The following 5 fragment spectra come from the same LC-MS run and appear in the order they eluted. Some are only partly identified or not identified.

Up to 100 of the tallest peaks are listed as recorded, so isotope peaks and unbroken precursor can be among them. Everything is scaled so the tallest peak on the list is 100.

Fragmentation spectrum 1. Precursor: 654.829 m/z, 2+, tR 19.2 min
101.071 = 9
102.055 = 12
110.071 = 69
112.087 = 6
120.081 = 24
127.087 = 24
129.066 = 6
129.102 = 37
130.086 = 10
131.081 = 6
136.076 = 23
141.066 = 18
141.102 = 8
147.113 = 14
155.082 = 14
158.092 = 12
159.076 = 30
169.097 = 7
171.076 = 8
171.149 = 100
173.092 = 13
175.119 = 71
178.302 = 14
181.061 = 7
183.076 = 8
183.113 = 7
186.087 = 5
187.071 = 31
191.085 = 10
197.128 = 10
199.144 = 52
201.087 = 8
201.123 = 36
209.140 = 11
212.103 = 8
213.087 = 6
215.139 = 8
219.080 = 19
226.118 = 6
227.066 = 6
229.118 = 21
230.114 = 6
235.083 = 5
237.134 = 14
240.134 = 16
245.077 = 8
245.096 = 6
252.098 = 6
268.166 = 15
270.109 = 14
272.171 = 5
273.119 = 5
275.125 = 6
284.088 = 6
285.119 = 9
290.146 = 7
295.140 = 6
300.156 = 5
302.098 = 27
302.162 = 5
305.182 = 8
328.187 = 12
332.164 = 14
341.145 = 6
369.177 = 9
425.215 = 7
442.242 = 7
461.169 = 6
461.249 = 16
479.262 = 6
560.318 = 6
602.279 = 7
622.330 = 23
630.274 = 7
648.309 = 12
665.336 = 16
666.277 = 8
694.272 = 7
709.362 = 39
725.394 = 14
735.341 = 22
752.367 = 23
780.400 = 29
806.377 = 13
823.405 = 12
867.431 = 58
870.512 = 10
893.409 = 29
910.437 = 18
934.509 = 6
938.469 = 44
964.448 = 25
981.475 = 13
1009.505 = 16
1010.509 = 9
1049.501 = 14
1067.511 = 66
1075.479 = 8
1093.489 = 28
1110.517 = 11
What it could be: {"VVEASASGFK[Carbamyl]DR": "90%"}
Peaks accounted for: y1 175.12 | y2 290.15 | y3 461.25 | y5 665.34 | y6 752.37 | y7 823.41 | y8 910.44 | y9 981.48 | y10 1110.52 | b2 199.14 | b3 328.19 | y1-NH3 158.09 | y2-NH3 273.12 | y5-NH3 648.31 | y6-NH3 735.34 | y7-NH3 806.38 | y8-NH3 893.41 | y9-NH3 964.45 | y10-NH3 1093.49 | a2 171.15 | int(ASA-H2O) 212.10 | int(ASA) 230.11 | int(VEA) 300.16 | immonium E 102.06 | immonium R-NH3 112.09 | immonium F 120.08

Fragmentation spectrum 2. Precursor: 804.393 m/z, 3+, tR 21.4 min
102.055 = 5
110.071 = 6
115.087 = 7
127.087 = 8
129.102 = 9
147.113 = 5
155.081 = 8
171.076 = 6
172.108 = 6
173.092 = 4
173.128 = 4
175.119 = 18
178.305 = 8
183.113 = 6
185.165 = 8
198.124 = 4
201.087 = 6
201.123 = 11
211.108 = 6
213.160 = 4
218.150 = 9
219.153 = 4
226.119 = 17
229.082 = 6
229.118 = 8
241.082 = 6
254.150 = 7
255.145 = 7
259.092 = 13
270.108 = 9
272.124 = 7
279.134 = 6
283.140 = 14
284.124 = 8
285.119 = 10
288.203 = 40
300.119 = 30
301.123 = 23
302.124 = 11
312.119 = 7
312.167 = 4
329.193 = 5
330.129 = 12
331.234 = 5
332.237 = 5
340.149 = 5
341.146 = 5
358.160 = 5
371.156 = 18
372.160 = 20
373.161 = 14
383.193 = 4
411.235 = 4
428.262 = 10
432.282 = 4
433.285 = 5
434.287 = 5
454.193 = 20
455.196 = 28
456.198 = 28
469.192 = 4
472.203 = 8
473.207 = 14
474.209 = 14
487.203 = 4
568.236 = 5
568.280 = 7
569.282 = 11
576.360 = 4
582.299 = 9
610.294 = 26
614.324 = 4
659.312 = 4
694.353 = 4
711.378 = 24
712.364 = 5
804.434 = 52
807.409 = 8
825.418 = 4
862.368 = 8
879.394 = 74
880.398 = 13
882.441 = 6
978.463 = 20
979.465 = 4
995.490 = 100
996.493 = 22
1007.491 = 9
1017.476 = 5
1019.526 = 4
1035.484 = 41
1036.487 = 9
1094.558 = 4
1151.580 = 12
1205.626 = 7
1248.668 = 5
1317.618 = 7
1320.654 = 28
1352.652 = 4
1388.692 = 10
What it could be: {"RGPP[Oxidation]GEPGDVGPQGVP[Oxidation]GNPGEVGPR": "70%"}
Peaks accounted for: y1 175.12 | y3 329.19 | y4 428.26 | y6 614.32 | y7 711.38 | y8 825.42 | y9 882.44 | y10 995.49 | y11 1094.56 | y12 1151.58 | b6 610.29 | b9 879.39 | b10 978.46 | b11 1035.48 | b14 1317.62 | b14 2+ 659.31 | y2-NH3 255.15 | y3-NH3 312.17 | y4-NH3 411.24 | y7-NH3 694.35 | y8-H2O 807.41 | b9-NH3 862.37 | b11-H2O 1017.48 | a6 582.30 | a11 1007.49 | int(VGP) 254.15 | int(PGD) 270.11 | int(GDV) 272.12 | int(GPQ) 283.14 | int(GEP) 284.12 | int(P[Oxidation]GN) 285.12 | int(P[Oxidation]GE) 300.12 | int(GEPG) 341.15 | int(PGEV) 383.19 | int(P[Oxidation]GEPG) 454.19 | int(P[Oxidation]GNPGE) 568.24 | immonium E 102.06 | b9 iso1 880.40 | b10 iso1 979.47 | y10 iso1 996.49 | b11 iso1 1036.49

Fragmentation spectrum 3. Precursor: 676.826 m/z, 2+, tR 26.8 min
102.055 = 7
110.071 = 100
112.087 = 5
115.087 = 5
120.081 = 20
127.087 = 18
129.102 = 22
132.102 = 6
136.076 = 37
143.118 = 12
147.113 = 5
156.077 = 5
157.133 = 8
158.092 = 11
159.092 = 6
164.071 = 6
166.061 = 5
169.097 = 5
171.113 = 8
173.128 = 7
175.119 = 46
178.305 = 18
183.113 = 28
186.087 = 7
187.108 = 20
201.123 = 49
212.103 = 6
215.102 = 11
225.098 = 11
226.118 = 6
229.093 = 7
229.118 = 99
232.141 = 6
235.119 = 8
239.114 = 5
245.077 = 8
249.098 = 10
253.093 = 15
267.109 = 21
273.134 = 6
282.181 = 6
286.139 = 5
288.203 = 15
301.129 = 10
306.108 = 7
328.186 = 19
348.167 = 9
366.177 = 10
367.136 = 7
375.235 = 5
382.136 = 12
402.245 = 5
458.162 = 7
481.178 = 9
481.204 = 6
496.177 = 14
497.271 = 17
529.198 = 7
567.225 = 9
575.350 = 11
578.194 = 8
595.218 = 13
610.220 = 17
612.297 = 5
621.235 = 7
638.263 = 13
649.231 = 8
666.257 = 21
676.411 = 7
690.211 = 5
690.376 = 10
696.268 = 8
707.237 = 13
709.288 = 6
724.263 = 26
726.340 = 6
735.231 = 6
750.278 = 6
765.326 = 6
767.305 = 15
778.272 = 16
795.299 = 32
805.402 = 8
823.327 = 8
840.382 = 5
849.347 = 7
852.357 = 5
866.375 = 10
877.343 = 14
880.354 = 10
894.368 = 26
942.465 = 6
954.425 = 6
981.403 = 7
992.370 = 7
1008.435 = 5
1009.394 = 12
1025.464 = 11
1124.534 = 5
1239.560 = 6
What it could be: {"IDVANNNDHEVL": "99%"}
Peaks accounted for: y1 132.10 | y4 497.27 | y5 612.30 | y6 726.34 | y7 840.38 | y8 954.43 | y9 1025.46 | y10 1124.53 | y11 1239.56 | b2 229.12 | b3 328.19 | y9-NH3 1008.44 | a2 201.12 | int(DVA) 286.14 | int(HEV-H2O) 348.17 | int(HEV) 366.18 | int(NDH) 367.14 | int(DHE) 382.14 | int(NNND) 458.16 | int(NNDH) 481.18 | int(DHEV) 481.20 | int(NDHE) 496.18 | immonium E 102.06 | immonium H 110.07

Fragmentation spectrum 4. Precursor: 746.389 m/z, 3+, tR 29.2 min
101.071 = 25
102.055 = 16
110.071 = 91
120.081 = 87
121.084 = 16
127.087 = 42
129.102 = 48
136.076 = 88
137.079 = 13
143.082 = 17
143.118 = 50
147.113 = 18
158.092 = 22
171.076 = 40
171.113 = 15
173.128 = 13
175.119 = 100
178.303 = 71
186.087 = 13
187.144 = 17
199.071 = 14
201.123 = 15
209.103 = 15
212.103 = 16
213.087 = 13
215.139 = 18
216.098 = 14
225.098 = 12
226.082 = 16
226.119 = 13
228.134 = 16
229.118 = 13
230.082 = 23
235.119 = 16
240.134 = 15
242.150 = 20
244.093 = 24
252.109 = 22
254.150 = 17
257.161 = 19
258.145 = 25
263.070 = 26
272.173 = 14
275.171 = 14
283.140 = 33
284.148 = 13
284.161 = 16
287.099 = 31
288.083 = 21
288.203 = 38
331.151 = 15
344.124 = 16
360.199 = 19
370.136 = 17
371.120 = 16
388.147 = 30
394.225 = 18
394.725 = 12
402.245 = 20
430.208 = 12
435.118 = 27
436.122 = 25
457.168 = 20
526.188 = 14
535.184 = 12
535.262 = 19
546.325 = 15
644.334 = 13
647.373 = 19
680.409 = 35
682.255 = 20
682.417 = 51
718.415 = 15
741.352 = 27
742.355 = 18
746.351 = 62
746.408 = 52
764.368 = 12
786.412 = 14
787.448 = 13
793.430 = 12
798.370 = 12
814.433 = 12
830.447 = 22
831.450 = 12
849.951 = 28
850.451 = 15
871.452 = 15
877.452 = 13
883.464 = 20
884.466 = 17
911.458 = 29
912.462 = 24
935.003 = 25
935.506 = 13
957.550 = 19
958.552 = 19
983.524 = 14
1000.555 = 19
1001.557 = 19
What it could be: {"NPHNTVTLVQNEELTGTIQK selected as M+1": "70%", "NPHNTVTLVQN[Deamidated]EELTGTIQK": "5%"}
Peaks accounted for, taking the likeliest candidate: y1 147.11 | y2 275.17 | y5 546.33 | y6 647.37 | b2 212.10 | b7 764.37 | b8 877.45 | y1-H2O 129.10 | y2-H2O 257.16 | y2-NH3 258.15 | b3-H2O 331.15 | immonium Q 101.07 | immonium E 102.06 | immonium H 110.07

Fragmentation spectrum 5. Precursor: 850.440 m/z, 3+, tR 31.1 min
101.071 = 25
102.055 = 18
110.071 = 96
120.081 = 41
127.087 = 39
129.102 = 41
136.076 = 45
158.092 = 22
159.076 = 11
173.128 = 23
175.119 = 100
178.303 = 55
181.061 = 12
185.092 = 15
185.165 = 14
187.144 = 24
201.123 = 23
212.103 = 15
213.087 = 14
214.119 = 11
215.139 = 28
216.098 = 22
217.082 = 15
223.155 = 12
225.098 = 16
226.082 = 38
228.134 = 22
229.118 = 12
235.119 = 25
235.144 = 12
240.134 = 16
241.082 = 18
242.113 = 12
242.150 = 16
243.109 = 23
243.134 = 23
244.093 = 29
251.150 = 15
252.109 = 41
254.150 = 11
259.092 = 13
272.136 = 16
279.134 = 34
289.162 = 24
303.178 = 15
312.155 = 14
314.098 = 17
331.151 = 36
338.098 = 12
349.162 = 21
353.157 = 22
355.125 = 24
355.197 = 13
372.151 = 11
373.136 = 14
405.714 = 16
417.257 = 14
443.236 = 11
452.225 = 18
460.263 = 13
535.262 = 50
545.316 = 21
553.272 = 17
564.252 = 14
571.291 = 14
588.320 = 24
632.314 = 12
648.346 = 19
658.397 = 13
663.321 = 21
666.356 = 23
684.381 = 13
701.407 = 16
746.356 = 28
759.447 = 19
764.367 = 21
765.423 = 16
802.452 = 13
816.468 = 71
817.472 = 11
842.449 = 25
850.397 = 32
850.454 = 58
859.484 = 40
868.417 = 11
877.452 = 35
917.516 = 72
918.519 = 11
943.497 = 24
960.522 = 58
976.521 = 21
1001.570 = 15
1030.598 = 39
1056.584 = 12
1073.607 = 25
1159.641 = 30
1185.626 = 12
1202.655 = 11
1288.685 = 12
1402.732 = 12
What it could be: no confident match

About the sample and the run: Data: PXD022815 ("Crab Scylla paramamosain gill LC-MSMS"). Source species: Scylla paramamosain. Cleaved with trypsin. The fragmentation method was HCD, and the measurements were made on Orbitrap Fusion Lumos.